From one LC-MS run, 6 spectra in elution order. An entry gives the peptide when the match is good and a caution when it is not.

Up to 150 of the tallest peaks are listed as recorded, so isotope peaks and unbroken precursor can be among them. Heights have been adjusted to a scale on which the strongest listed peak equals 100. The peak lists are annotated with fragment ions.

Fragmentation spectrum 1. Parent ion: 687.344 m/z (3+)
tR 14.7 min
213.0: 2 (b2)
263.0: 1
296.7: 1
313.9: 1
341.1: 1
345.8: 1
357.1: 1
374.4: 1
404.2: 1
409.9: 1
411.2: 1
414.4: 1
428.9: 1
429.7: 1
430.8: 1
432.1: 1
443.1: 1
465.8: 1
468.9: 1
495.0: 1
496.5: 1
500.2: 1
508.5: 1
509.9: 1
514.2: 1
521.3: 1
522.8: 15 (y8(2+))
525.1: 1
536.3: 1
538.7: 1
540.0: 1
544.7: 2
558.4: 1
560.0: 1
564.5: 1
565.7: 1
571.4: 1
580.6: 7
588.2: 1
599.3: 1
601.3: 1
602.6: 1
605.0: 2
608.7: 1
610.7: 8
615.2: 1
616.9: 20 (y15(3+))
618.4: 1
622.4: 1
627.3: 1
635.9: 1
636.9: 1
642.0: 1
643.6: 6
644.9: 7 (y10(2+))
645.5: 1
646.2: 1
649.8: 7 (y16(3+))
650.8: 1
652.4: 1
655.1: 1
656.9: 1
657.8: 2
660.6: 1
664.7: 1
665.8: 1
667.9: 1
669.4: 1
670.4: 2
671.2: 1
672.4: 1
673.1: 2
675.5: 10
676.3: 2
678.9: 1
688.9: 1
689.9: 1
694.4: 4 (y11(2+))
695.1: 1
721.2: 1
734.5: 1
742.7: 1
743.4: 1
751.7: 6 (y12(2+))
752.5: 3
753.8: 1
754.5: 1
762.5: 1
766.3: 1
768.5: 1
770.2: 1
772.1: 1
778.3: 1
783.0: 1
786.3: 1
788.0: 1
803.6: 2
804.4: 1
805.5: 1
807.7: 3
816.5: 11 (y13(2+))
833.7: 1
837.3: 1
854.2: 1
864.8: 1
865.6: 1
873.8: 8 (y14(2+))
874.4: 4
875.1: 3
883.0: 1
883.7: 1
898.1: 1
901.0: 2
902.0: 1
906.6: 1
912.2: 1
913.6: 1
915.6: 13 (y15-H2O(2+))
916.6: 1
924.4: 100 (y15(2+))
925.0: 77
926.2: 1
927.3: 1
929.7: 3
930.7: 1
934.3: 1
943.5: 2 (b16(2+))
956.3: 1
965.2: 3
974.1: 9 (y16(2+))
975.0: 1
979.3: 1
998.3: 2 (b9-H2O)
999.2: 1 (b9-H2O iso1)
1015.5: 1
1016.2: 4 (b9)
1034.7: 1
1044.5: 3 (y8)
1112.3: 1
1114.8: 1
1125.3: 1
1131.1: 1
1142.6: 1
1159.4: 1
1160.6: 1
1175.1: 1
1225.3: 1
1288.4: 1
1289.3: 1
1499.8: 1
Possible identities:
1. IVTDEDVEN[Deamidated]NLKEKQER - 95%
Calculated monoisotopic mass: 2059.0069 Da

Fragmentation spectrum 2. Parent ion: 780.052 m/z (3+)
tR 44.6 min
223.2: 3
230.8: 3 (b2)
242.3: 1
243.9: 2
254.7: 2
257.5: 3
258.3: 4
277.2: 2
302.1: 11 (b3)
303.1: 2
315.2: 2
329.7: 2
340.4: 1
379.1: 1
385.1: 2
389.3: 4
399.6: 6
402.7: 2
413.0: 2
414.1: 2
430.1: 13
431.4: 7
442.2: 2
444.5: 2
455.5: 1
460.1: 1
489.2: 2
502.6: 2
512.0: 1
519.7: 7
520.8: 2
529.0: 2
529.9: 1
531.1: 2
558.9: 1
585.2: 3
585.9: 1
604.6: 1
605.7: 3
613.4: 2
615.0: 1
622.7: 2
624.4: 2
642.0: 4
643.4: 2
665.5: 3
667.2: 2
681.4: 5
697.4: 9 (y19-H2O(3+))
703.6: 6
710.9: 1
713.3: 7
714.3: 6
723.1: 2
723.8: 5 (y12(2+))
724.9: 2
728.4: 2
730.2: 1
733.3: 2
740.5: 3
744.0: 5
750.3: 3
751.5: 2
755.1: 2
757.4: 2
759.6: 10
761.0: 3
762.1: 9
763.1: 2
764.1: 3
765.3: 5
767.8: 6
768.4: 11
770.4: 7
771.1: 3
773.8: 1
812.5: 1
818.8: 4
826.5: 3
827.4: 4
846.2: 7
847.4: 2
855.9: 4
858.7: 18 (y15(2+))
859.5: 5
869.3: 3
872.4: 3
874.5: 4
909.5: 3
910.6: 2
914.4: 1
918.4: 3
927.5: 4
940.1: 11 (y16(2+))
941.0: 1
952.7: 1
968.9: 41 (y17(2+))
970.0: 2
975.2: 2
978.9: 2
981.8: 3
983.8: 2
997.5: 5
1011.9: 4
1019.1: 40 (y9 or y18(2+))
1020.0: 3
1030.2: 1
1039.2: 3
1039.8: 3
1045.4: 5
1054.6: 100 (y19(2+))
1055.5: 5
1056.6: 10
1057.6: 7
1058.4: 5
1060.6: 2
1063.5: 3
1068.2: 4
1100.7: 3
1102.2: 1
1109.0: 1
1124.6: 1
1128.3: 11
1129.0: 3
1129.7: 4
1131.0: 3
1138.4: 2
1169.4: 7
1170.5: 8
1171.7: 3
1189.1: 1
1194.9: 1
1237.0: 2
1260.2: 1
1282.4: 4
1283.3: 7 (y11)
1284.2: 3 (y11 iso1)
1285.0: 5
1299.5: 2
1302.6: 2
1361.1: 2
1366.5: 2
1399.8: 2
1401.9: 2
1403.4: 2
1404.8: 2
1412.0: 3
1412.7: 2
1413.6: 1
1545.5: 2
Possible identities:
1. TEATGYGLVYYTQ[Deamidated]EMLKANGK - 25%
2. TEATGYGLVYYTQEMLKAN[Deamidated]GK - 15%

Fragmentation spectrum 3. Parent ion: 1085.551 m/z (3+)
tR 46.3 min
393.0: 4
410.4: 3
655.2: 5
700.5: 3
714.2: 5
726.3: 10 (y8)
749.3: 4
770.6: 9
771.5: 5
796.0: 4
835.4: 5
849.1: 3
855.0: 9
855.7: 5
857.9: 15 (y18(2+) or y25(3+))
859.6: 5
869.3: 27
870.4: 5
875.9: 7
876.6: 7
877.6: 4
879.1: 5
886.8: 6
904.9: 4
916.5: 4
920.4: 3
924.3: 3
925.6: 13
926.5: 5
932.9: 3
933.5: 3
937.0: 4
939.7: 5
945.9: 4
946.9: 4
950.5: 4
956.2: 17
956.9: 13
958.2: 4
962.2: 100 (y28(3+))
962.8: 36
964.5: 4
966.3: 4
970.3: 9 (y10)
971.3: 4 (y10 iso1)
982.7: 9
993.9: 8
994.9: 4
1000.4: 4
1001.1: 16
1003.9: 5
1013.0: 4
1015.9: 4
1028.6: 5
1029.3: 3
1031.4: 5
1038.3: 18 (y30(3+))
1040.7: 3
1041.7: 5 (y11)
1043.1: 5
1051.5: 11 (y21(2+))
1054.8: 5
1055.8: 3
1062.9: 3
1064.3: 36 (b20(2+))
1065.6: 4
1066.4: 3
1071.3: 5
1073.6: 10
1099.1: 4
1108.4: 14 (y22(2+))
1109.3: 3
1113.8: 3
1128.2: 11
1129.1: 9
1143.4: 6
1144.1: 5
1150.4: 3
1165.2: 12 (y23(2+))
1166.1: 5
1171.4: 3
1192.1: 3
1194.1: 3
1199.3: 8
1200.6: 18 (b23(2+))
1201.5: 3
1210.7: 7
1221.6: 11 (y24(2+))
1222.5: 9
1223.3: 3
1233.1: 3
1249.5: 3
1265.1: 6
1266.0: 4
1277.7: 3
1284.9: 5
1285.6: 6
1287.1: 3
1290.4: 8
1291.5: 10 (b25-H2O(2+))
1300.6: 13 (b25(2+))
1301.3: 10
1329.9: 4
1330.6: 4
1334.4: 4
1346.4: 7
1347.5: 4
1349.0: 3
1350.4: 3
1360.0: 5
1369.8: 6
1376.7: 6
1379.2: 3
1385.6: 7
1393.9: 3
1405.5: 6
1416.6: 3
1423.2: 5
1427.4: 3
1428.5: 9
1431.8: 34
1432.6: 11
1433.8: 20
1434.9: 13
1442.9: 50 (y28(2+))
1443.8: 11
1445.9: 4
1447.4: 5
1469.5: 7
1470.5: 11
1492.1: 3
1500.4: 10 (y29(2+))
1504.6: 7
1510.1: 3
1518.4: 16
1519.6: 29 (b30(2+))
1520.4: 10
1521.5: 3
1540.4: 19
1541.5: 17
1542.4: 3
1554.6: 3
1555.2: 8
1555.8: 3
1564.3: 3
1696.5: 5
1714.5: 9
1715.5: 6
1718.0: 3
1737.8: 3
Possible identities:
1. AALDPESELLNDHLPIGTFASADEAPAVAVAK, carrying a sodium ion in place of a proton (+21.982 Da) at an undetermined site - 90%

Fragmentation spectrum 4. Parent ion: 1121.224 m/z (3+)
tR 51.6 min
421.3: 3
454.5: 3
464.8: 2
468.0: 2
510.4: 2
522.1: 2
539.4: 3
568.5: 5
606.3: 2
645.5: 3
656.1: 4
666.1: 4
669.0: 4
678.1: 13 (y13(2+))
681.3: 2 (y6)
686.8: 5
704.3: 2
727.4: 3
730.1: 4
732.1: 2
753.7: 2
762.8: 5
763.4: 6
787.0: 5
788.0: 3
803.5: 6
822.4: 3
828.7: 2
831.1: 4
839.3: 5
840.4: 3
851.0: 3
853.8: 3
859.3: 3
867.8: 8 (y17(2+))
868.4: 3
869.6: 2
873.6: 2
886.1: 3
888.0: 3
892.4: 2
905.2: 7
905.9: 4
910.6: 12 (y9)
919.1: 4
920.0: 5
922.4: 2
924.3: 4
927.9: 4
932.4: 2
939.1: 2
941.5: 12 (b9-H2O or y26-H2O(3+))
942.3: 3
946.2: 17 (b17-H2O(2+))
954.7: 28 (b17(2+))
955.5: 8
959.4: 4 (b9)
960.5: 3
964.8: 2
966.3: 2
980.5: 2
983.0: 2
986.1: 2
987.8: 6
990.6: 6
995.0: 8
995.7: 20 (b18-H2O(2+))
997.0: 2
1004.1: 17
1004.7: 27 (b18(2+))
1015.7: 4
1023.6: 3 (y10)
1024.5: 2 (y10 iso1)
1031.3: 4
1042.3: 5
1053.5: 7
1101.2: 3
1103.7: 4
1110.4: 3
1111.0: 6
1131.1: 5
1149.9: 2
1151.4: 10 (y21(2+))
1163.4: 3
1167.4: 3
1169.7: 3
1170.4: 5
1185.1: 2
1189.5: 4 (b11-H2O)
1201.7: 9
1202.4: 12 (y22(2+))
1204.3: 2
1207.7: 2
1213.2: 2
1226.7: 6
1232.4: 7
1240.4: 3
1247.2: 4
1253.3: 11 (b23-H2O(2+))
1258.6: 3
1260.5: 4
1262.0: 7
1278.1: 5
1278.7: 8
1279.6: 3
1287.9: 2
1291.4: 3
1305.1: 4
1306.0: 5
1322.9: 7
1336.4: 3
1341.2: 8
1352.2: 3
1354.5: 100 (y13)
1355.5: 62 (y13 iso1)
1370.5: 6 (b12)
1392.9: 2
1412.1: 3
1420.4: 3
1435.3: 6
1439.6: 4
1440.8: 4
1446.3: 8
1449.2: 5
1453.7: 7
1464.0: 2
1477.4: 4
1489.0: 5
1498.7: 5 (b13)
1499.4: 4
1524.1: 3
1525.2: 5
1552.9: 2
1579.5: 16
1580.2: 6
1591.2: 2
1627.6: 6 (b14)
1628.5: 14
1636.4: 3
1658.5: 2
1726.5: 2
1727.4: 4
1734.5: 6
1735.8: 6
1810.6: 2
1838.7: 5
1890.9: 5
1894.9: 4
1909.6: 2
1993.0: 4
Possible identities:
1. YGEN[Deamidated]GHQTATFYQEPLAVPFSIASAVQLHGK - 90%
Calculated monoisotopic mass: 3360.6415 Da

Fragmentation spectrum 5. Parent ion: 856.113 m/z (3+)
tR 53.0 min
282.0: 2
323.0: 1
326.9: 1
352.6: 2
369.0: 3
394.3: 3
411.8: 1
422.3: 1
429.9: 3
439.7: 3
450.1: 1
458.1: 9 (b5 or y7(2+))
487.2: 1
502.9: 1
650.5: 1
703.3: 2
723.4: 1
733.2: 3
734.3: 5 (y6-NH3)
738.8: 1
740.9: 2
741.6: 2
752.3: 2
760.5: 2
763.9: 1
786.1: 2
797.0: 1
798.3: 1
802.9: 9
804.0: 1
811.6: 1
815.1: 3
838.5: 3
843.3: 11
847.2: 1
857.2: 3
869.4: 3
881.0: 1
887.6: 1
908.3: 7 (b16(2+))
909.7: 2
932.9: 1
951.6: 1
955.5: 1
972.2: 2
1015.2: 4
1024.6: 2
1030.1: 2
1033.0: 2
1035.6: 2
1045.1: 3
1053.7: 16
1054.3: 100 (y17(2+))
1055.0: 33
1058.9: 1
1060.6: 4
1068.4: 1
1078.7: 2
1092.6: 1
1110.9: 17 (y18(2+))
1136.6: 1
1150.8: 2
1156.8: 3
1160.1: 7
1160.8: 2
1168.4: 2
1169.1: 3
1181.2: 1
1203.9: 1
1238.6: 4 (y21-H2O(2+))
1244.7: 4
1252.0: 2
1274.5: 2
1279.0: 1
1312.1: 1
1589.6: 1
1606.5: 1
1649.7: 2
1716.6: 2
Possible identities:
1. ASSVIPFFPVYC[Carbamidomethyl]IGLYKVM[Oxidation]TEK with an M+1 precursor - 85%
Calculated monoisotopic mass: 2564.3059 Da

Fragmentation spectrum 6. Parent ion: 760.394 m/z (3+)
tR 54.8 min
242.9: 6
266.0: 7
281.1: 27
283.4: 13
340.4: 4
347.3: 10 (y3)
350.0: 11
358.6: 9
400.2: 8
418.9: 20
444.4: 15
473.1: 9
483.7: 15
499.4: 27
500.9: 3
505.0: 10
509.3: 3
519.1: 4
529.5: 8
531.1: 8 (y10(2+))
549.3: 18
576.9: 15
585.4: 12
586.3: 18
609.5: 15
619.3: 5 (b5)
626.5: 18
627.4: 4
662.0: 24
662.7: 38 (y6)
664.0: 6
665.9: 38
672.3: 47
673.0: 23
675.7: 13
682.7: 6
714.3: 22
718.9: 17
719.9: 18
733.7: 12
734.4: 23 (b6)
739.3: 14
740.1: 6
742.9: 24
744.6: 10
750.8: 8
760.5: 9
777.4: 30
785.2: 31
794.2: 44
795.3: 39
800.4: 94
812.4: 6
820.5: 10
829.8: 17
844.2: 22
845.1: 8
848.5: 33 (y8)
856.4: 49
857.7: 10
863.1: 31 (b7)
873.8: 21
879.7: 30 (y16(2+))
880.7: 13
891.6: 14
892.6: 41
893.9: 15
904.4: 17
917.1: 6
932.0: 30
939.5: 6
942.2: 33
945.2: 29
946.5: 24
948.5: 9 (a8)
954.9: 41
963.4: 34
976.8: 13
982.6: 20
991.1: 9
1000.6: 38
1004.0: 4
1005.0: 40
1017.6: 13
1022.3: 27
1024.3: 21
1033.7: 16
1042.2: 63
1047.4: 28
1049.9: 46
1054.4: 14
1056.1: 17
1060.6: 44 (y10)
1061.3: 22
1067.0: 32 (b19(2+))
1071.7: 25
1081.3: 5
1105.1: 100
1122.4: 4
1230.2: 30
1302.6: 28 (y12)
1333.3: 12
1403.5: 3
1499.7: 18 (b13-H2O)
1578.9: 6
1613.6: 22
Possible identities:
1. YQDIVDELEIDPSVMAIISK with an M+1 precursor - 99%
Calculated monoisotopic mass: 2277.1450 Da

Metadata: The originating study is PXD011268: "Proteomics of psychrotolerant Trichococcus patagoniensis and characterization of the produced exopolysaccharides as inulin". Sample origin: Trichococcus patagoniensis. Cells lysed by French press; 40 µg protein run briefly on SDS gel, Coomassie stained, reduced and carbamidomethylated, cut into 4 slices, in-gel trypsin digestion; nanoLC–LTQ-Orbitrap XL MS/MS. The peptides result from digestion with trypsin. Fragmentation by CID. Fragments were measured at unit resolution, so match them within 0.5 m/z.